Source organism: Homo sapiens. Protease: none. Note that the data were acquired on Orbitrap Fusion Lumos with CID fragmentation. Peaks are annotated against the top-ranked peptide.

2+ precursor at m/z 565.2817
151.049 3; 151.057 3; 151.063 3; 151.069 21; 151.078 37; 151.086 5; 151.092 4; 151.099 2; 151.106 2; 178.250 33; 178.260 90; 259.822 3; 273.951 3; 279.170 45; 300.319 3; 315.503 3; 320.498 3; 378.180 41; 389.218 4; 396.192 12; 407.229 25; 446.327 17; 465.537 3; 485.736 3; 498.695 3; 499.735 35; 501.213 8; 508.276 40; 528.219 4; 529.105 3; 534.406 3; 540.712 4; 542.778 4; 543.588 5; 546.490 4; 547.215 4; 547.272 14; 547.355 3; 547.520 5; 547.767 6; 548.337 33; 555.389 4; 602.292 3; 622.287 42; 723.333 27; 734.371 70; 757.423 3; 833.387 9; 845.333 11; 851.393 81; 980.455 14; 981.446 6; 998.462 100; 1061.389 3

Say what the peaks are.
279.170 y2 | 407.229 y3 | 508.276 y4 | 734.371 y6 | 396.192 b3 | 622.287 b5 | 723.333 b6 | 851.393 b7 | 998.462 b8 | 389.218 y3-18 | 378.180 b3-18 | 833.387 b7-18 | 980.455 b8-18

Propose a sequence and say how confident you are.
1. FTFPETQFI, probability 99%

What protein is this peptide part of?
T-box brain protein 1 (TBR1, Q16650), residues 359 to 367.